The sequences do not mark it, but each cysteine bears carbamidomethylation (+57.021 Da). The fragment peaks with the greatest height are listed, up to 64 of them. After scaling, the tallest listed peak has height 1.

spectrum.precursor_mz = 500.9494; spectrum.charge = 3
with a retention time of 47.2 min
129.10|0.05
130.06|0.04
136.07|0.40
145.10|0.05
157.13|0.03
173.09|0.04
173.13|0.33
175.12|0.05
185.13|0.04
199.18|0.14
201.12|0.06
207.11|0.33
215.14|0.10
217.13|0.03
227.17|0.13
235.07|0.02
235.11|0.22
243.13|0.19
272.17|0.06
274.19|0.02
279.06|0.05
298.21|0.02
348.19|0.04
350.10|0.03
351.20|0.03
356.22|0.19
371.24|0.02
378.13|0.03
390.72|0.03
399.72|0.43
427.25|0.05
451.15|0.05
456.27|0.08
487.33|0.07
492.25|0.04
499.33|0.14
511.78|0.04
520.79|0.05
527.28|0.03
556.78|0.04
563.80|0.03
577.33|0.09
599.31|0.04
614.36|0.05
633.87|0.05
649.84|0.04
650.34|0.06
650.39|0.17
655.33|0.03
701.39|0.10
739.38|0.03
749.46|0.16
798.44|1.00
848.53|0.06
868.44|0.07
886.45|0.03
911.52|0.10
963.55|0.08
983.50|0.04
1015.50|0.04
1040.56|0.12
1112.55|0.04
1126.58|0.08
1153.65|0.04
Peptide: YALLEIPSDKVPR, near certain, 99%
Modifications: none; Matched intensity: 69%; Neutral mass: 1499.826 Da; Residues whose order the peaks leave open: Y1-A2
Assigned peaks: 136.07 imm Y; 157.13 int AL-CO; 175.12 y1+; 185.13 int AL; 199.18 int LL-CO; 207.11 a2+; 215.14 int LE-CO; 227.17 int LL; 235.11 b2+; 243.13 int LE; 272.17 y2+; 298.21 int ALL; 348.19 b3+; 351.20 y6++; 356.22 int LLE; 371.24 y3+; 390.72 y7-H2O++; 399.72 y7++; 427.25 int ALLE; 456.27 y8++; 499.33 y4+; 511.78 y9-H2O++; 520.79 y9++; 527.28 int PSDKV; 577.33 y10++; 614.36 y5+; 633.87 y11++; 701.39 y6+; 798.44 y7+; 911.52 y8+; 1040.56 y9+; 1153.65 y10+

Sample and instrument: Cleaved with trypsin. Spectra were recorded on Orbitrap Fusion Lumos using HCD fragmentation.